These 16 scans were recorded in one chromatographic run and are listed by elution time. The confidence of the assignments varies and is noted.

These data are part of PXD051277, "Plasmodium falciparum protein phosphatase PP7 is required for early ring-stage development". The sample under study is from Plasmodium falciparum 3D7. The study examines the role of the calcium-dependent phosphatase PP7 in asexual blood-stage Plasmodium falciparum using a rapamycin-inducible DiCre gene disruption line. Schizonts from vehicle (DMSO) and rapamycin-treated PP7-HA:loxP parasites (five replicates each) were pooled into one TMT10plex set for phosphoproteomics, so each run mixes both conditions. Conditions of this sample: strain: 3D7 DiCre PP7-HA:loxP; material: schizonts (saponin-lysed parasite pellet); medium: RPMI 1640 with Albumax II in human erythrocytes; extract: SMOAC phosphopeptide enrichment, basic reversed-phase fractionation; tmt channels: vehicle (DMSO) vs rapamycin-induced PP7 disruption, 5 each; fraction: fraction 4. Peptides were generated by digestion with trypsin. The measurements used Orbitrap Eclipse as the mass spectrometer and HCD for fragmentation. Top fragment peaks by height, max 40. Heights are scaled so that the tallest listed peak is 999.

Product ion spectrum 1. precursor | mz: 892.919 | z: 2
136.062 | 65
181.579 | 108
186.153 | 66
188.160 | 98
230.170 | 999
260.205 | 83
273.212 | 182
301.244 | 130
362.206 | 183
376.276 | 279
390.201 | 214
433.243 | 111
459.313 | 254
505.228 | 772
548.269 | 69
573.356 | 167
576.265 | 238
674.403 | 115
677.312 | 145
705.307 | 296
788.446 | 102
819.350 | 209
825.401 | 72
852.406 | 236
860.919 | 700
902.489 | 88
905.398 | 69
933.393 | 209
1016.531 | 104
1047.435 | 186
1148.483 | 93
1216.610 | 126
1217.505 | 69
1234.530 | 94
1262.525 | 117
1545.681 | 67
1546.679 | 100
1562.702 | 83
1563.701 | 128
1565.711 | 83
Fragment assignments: {"230.170": "intact tag", "362.206": "a1", "376.276": "y1", "390.201": "b1", "459.313": "y2-64", "505.228": "b2", "548.269": "a3", "573.356": "y3-64", "576.265": "b3", "674.403": "y4-64", "677.312": "a4", "705.307": "b4", "788.446": "y5-64", "819.350": "b5", "860.919": "prec-64^2", "902.489": "y6-64", "905.398": "a6", "933.393": "b6", "1016.531": "y7-64", "1047.435": "b7", "1148.483": "b8", "1216.610": "y9-64", "1234.530": "a9", "1262.525": "b9"}
Hits:
- (tmt)-C(cam)DAENNNTNM(ox)K(tmt): 99%
Molecular formula: C64[13C]8H119N19[15N]2O27S2
Explained intensity: 78%
Residues whose order the peaks leave open: none

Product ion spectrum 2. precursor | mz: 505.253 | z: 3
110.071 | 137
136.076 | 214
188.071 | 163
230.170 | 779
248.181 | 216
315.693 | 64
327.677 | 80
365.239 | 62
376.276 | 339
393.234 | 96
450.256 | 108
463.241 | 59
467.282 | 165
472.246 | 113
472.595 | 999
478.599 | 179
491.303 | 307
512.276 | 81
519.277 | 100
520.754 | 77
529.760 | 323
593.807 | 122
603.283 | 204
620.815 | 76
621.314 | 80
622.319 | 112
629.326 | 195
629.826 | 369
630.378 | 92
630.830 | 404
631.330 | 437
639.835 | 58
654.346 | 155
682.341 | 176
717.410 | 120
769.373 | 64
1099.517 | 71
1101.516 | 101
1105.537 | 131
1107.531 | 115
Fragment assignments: {"136.076": "Y immonium", "230.170": "intact tag", "315.693": "y3-17^2", "365.239": "a1", "376.276": "y1", "393.234": "b1", "450.256": "b2", "463.241": "b6-98^2", "472.595": "prec-98^3", "491.303": "y2", "512.276": "y7-98^2", "519.277": "b3-98", "520.754": "b7-98^2", "630.378": "y3-17", "682.341": "b4-98", "717.410": "y4-17", "769.373": "b5-98"}
Hits:
- (tmt)-YGS(ph)YSRDK(tmt): 95%
- (tmt)-YGSYS(ph)RDK(tmt): 5%
The peaks do not settle the modification site.
Molecular formula: C58[13C]8H103N14[15N]2O22P
Explained intensity: 48%
Residues whose order the peaks leave open: S3-R6

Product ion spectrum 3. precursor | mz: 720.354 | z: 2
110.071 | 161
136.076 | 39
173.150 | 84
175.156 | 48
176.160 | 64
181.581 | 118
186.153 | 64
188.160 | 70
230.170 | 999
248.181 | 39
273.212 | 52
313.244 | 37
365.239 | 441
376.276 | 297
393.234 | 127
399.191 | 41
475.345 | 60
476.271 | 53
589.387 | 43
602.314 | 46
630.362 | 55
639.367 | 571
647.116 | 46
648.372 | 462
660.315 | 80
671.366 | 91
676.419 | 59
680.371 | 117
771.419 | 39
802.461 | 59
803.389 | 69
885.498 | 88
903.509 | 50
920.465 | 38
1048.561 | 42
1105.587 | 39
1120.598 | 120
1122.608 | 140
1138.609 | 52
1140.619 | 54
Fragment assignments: {"136.076": "Y immonium", "230.170": "intact tag", "365.239": "a1", "376.276": "y1", "393.234": "b1", "475.345": "y2", "476.271": "b2-64", "589.387": "y3", "671.366": "prec-98^2", "676.419": "y4", "802.461": "y6-98"}
Hits:
- (tmt)-YM(ox)GS(ph)SNVK(tmt): 90%
- (tmt)-YM(ox)GSS(ph)NVK(tmt): 5%
The peaks do not settle the modification site.
Molecular formula: C53[13C]8H101N12[15N]2O21PS
Explained intensity: 44%
Residues whose order the peaks leave open: M2-S4

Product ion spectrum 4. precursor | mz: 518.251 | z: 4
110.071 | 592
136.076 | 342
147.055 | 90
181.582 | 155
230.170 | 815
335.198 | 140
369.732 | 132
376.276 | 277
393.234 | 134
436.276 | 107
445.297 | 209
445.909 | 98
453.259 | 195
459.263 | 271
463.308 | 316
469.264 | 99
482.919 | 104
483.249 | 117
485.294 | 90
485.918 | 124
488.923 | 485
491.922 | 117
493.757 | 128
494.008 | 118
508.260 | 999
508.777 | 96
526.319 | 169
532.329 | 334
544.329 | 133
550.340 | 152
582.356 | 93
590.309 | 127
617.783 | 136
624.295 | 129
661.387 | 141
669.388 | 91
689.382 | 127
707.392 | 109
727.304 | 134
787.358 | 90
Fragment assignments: {"110.071": "H immonium", "136.076": "Y immonium", "230.170": "intact tag", "369.732": "y4-98^2", "376.276": "y1", "393.234": "b1", "445.297": "y2-98", "493.757": "prec-98^4", "494.008": "prec-98^4 isotope", "508.260": "b2", "508.777": "y6-98^2", "582.356": "y3-98", "590.309": "y7-98^2", "617.783": "b7^2"}
Hits:
- (tmt)-YDERYYDRHS(ph)K(tmt): 99%
Molecular formula: C83[13C]8H135N22[15N]2O29P
Explained intensity: 50%
Residues whose order the peaks leave open: E3-D7, R8-S10

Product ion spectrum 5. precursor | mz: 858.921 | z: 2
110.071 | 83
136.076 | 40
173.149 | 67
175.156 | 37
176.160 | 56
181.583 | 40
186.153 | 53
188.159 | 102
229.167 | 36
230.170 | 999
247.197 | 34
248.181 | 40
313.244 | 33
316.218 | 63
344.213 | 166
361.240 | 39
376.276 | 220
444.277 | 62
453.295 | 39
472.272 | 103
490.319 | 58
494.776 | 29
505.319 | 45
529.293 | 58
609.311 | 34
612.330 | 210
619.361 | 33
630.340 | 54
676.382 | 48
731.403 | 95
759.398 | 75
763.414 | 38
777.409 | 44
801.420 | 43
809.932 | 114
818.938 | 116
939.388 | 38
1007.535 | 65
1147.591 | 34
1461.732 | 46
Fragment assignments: {"230.170": "intact tag", "316.218": "a1", "344.213": "b1", "376.276": "y1", "444.277": "a2", "472.272": "b2", "505.319": "y2", "529.293": "b3", "612.330": "b4-18", "619.361": "y3", "630.340": "b4", "676.382": "y4", "759.398": "b5-18", "777.409": "b5", "809.932": "prec-98^2", "1147.591": "y9-98"}
Hits:
- (tmt)-NQGTFPS(ph)GNEK(tmt): 55%
- (tmt)-NQGT(ph)FPSGNEK(tmt): 45%
The peaks do not settle the modification site.

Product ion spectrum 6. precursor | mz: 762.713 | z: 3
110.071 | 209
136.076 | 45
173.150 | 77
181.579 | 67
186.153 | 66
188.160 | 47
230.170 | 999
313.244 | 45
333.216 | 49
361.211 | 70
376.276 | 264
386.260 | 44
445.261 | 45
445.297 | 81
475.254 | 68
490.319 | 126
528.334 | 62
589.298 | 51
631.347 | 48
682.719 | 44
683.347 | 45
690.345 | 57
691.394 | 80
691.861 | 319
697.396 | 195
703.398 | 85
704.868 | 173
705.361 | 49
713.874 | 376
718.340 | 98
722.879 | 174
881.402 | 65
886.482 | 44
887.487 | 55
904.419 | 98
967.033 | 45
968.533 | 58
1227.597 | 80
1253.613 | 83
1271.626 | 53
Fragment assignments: {"230.170": "intact tag", "376.276": "y1", "445.261": "b2", "445.297": "y2-98", "631.347": "b7^2", "683.347": "y7-17^2", "691.861": "y7^2", "904.419": "b6"}
Hits:
- (tmt)-SQQESDK(tmt)LTS(ph)TS(ph)K(tmt): 35%
- (tmt)-SQQESDK(tmt)LT(ph)STS(ph)K(tmt): 25%
- (tmt)-SQQESDK(tmt)LTST(ph)S(ph)K(tmt): 15%
The peaks do not settle the modification site.

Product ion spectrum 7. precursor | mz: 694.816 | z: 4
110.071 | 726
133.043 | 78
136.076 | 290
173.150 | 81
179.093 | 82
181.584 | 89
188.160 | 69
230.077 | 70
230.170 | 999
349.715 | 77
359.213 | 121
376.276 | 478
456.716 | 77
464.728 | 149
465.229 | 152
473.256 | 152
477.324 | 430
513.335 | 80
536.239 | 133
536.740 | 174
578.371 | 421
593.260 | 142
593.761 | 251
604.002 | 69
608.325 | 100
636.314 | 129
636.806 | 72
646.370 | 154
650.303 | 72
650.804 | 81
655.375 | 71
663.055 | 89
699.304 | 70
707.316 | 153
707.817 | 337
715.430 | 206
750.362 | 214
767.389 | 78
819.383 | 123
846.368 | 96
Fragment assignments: {"110.071": "H immonium", "133.043": "C(cam) immonium", "136.076": "Y immonium", "230.077": "internal DN", "230.170": "intact tag", "359.213": "b1", "376.276": "y1", "473.256": "b2", "477.324": "y2", "536.239": "b7-98^2", "536.740": "b7-98^2 isotope", "578.371": "y3", "593.260": "b8-98^2", "608.325": "a3", "636.314": "b3", "707.316": "b10-98^2", "715.430": "y4", "750.362": "b4", "819.383": "b5-98"}
Hits:
- (tmt)-ENYNS(ph)HDNIDYNLC(cam)HTTK(tmt): 99%
Molecular formula: C109[13C]8H177N30[15N]2O42PS
Explained intensity: 69%
Residues whose order the peaks leave open: S5-C14

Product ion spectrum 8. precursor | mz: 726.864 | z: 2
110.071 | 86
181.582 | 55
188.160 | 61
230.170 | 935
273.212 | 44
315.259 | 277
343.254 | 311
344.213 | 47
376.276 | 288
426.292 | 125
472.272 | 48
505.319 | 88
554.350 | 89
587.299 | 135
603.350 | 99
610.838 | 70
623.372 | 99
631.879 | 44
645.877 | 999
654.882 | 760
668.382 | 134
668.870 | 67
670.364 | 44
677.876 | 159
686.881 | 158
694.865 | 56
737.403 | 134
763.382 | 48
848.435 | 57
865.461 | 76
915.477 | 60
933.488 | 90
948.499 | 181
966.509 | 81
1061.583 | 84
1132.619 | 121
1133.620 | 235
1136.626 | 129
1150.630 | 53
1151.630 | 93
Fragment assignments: {"230.170": "intact tag", "315.259": "a1", "343.254": "b1", "376.276": "y1", "426.292": "b2-64", "472.272": "b2-18", "505.319": "y2", "554.350": "b3-64", "668.382": "y3", "677.876": "prec-98^2", "694.865": "prec-64^2", "737.403": "y4-98", "865.461": "y5-98"}
Hits:
- (tmt)-LM(ox)QS(ph)YEK(tmt): 99%
Molecular formula: C55[13C]8H104N11[15N]2O21PS
Explained intensity: 40%
Residues whose order the peaks leave open: M2-S4

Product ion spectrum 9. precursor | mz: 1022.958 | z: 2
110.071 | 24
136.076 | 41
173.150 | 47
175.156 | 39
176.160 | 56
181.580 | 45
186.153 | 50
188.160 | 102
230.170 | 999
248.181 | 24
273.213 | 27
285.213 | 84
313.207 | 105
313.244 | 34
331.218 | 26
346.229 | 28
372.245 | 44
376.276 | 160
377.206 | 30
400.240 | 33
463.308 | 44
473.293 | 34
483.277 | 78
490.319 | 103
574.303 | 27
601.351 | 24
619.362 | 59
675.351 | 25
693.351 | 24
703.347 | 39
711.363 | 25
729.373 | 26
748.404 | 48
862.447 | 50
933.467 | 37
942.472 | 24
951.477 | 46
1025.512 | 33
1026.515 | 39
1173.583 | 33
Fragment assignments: {"136.076": "Y immonium", "230.170": "intact tag", "376.276": "y1", "377.206": "b1", "473.293": "y2-17", "490.319": "y2", "601.351": "y3-18", "619.362": "y3", "748.404": "y4", "862.447": "y5", "1025.512": "y6", "1026.515": "y6 isotope"}
Hits:
- (tmt)-M(ox)S(ph)TNNFYNEENK(tmt): 55%
- (tmt)-M(ox)ST(ph)NNFYNEENK(tmt): 45%
The peaks do not settle the modification site.

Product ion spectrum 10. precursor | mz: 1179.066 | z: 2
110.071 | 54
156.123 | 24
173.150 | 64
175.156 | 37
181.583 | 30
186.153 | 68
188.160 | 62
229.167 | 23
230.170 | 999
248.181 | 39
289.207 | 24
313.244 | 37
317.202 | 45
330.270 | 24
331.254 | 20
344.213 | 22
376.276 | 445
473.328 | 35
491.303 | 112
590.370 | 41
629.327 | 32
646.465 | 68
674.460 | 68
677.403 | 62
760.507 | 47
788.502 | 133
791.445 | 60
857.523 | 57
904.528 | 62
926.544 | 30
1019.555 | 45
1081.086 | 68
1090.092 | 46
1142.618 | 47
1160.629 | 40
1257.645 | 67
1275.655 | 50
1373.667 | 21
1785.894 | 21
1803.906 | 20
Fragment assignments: {"230.170": "intact tag", "289.207": "a1", "317.202": "b1", "376.276": "y1", "491.303": "y2", "590.370": "y3", "646.465": "a2", "674.460": "b2", "677.403": "y4", "760.507": "a3", "788.502": "b3", "791.445": "y5", "857.523": "b4-98", "904.528": "y6", "1019.555": "y7"}
Hits:
- (tmt)-SK(tmt)NS(ph)S(ph)TDDINSVDK(tmt): 50%
- (tmt)-SK(tmt)NS(ph)ST(ph)DDINSVDK(tmt): 30%
- (tmt)-SK(tmt)NSS(ph)T(ph)DDINSVDK(tmt): 20%
The peaks do not settle the modification site.

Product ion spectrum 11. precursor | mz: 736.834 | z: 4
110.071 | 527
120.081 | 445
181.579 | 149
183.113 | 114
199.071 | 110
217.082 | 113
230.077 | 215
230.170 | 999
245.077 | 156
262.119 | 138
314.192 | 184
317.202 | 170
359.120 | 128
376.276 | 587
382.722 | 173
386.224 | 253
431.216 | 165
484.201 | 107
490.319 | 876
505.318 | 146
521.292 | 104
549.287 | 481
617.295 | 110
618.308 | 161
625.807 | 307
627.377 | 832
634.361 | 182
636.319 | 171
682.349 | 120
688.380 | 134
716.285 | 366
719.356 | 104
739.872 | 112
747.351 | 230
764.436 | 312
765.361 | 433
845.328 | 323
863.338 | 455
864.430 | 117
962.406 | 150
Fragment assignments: {"110.071": "H immonium", "120.081": "F immonium", "199.071": "internal SE-18", "217.082": "internal SE", "230.077": "internal ND", "230.170": "intact tag", "245.077": "internal DE", "262.119": "internal FN", "314.192": "y3^2", "317.202": "b1", "359.120": "internal NDE", "376.276": "y1", "382.722": "y4^2", "386.224": "b2-98", "484.201": "b2", "490.319": "y2", "549.287": "b3-98", "617.295": "y8-17^2", "625.807": "y8^2", "627.377": "y3", "636.319": "b4-98", "682.349": "y9^2", "716.285": "b4-18", "764.436": "y4", "765.361": "b5-98", "845.328": "b5-18", "863.338": "b5", "864.430": "b6-98", "962.406": "b6"}
Hits:
- (tmt)-SS(ph)YSEVNDEFNINNEEHHNK(tmt): 95%
Molecular formula: C116[13C]8H185N32[15N]2O47P
Explained intensity: 85%
Residues whose order the peaks leave open: Y3-E5, N7-N11, N13-E16

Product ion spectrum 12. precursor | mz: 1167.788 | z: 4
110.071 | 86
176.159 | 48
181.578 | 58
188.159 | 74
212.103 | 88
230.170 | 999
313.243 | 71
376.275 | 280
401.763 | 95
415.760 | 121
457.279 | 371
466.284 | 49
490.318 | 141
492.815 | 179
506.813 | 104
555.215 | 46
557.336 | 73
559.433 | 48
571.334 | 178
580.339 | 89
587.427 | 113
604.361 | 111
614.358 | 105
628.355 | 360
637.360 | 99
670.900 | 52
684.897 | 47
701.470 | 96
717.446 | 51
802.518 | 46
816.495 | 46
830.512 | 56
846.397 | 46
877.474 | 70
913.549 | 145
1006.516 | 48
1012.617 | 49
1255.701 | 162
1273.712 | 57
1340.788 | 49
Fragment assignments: {"212.103": "internal PN", "230.170": "intact tag", "376.275": "y1", "415.760": "b3^2", "457.279": "b4-98^2", "490.318": "y2", "506.813": "b5-98^2", "555.215": "internal PNNND", "559.433": "a1", "571.334": "b6-98^2", "587.427": "b1", "604.361": "y3", "628.355": "b7-98^2", "684.897": "b8-98^2", "701.470": "b2", "717.446": "y4", "802.518": "a3", "830.512": "b3", "877.474": "y5", "913.549": "b4-98", "1006.516": "y6", "1012.617": "b5-98", "1255.701": "b7-98"}
Hits:
- (tmt)-K(tmt)NET(ph)VENIPNNNDNNNDS(ph)SSNNK(tmt)EEEC(cam)LNNK(tmt): 30%
- (tmt)-K(tmt)NET(ph)VENIPNNNDNNNDSSS(ph)NNK(tmt)EEEC(cam)LNNK(tmt): 30%
- (tmt)-K(tmt)NET(ph)VENIPNNNDNNNDSS(ph)SNNK(tmt)EEEC(cam)LNNK(tmt): 30%
The peaks do not settle the modification site.

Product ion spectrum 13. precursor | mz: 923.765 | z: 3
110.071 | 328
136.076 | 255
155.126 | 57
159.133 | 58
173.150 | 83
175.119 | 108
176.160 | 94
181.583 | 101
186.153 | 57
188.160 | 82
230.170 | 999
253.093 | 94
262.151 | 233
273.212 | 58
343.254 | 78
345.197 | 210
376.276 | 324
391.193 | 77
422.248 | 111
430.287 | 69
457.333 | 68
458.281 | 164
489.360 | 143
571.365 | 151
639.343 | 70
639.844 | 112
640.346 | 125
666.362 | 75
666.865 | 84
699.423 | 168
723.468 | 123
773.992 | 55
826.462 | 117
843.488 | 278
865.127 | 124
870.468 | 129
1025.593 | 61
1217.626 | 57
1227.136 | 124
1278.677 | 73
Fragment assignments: {"110.071": "H immonium", "230.170": "intact tag", "345.197": "b1", "376.276": "y1", "430.287": "a2", "458.281": "b2", "489.360": "y2", "571.365": "b3", "699.423": "b4"}
Hits:
- (tmt)-DIIQHNTNDDNS(ph)LM(ox)NDDIK(tmt): 60%
- (tmt)-DIIQHNT(ph)NDDNSLM(ox)NDDIK(tmt): 30%
The peaks do not settle the modification site.

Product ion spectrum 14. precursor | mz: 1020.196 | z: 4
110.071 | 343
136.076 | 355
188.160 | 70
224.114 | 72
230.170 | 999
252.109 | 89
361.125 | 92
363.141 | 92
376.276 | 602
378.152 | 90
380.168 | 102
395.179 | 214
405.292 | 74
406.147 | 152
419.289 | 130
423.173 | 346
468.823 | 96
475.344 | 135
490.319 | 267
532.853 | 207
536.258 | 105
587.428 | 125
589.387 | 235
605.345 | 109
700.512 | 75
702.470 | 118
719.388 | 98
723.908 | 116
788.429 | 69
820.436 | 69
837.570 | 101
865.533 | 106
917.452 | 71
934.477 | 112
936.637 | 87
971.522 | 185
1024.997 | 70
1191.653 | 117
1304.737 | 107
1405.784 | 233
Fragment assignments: {"110.071": "H immonium", "136.076": "Y immonium", "230.170": "intact tag", "376.276": "y1", "419.289": "b3^2", "468.823": "b4^2", "490.319": "y2", "532.853": "b5^2", "587.428": "b1", "605.345": "y3", "700.512": "b2", "719.388": "y4", "820.436": "y5", "837.570": "b3", "917.452": "y6-17", "934.477": "y6", "936.637": "b4"}
Hits:
- (tmt)-K(tmt)IHVQSS(ph)EDENEDDEEYDS(ph)YINTNDNK(tmt): 15%
- (tmt)-K(tmt)IHVQS(ph)S(ph)EDENEDDEEYDSYINTNDNK(tmt): 10%
- (tmt)-K(tmt)IHVQS(ph)SEDENEDDEEYDS(ph)YINTNDNK(tmt): 10%
- (tmt)-K(tmt)IHVQSSEDENEDDEEYDS(ph)Y(ph)INTNDNK(tmt): 10%
The peaks do not settle the modification site.

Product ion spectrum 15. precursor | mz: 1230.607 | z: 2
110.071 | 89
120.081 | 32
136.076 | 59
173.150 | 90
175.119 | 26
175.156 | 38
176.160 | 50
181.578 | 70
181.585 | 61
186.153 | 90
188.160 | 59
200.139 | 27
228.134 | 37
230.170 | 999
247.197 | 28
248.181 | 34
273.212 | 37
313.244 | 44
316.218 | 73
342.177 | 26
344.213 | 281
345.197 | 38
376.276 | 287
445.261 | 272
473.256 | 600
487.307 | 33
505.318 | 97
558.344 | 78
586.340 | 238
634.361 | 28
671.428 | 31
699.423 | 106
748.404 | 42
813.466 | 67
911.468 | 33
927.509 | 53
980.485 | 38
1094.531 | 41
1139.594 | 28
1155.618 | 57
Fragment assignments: {"136.076": "Y immonium", "200.139": "internal LN-28", "228.134": "internal LN", "230.170": "intact tag", "316.218": "a1", "342.177": "internal LNN", "344.213": "b1", "376.276": "y1", "445.261": "a2", "473.256": "b2", "487.307": "y2-18", "505.318": "y2", "558.344": "a3", "586.340": "b3", "634.361": "y3", "671.428": "a4", "699.423": "b4", "748.404": "y4", "813.466": "b5", "911.468": "y5", "927.509": "b6", "980.485": "y6-98", "1094.531": "y7-98", "1155.618": "b8"}
Hits:
- (tmt)-NEILNNLDINS(ph)YNEEK(tmt): 99%
Molecular formula: C97[13C]8H169N24[15N]2O39P
Explained intensity: 82%
Residues whose order the peaks leave open: L7-D8, I9-S11

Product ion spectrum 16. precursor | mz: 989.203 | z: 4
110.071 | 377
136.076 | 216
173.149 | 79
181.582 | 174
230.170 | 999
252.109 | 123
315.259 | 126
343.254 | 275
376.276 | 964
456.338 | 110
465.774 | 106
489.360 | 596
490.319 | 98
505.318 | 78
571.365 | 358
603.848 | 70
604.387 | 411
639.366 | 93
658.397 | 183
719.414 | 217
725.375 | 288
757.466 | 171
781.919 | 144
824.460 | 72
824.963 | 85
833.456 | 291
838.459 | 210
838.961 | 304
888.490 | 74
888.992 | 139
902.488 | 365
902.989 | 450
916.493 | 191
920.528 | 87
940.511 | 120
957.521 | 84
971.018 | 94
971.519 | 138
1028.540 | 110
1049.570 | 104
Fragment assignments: {"110.071": "H immonium", "136.076": "Y immonium", "230.170": "intact tag", "252.109": "internal HN", "315.259": "a1", "343.254": "b1", "376.276": "y1", "456.338": "b2", "489.360": "y2", "571.365": "b3", "604.387": "y3", "658.397": "b4", "719.414": "y4", "725.375": "b10^2", "757.466": "b5", "781.919": "b11^2", "833.456": "y5", "838.459": "b12^2", "838.961": "b12^2 isotope", "902.488": "b13^2", "902.989": "b13^2 isotope", "916.493": "y6-64", "920.528": "b6", "971.018": "b14^2", "971.519": "b14^2 isotope", "1049.570": "b7"}
Hits:
- (tmt)-LIDSVYEERDIIQHNT(ph)NDDNS(ph)LM(ox)NDDIK(tmt): 99%
Molecular formula: C154[13C]8H261N41[15N]2O65P2S
Explained intensity: 85%
Residues whose order the peaks leave open: E8-D10, N15-M23